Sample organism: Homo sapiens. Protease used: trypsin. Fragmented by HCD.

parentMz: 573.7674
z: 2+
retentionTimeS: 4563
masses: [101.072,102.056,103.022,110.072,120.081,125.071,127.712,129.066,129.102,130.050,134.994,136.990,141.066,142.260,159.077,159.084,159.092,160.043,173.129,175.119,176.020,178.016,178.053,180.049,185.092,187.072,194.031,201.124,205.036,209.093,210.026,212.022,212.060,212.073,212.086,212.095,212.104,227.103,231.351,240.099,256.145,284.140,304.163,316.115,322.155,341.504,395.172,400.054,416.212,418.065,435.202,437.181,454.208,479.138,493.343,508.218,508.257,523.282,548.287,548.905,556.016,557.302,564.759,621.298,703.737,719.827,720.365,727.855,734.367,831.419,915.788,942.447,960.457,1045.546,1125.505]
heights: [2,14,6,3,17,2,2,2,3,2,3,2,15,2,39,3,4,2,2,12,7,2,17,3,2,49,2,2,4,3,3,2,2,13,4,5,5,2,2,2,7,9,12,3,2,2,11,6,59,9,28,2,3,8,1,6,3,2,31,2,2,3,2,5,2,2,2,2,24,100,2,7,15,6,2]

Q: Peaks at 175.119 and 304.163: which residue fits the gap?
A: gap=129.044; residue=glutamate (E); residue mass=129.043

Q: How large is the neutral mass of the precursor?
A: Take the m/z, subtract 1.00728, multiply what remains by 2, and you get 1145.520 Da.

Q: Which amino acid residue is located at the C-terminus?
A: Arginine, i.e. R.

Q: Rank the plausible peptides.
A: GEEPWLMER
ID confidence: 99%
Alternative assignments: none in contention

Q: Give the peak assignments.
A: [(102.06, "imm(E)"), (159.08, "a2"), (159.09, "imm(W)"), (175.12, "y1"), (187.07, "b2"), (209.09, "internal EP-H2O"), (227.10, "internal EP"), (256.15, "internal PW-CO"), (284.14, "internal PW"), (304.16, "y2"), (316.12, "b3"), (416.21, "y6 2+"), (435.20, "y3"), (548.29, "y4"), (564.76, "precursor-H2O 2+"), (734.37, "y5"), (831.42, "y6"), (942.45, "y7-H2O"), (960.46, "y7")]

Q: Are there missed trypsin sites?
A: Count: 0.

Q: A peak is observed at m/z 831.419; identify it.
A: The ion y6 gives the peak at m/z 831.419; it corresponds to the last 6 residues (PWLMER), charge 1+.

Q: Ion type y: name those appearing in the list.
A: y1, y2, y3, y4, y5, y6 and y7.

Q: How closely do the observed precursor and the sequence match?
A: The error is +2.4 ppm relative to the theoretical m/z of 573.7660.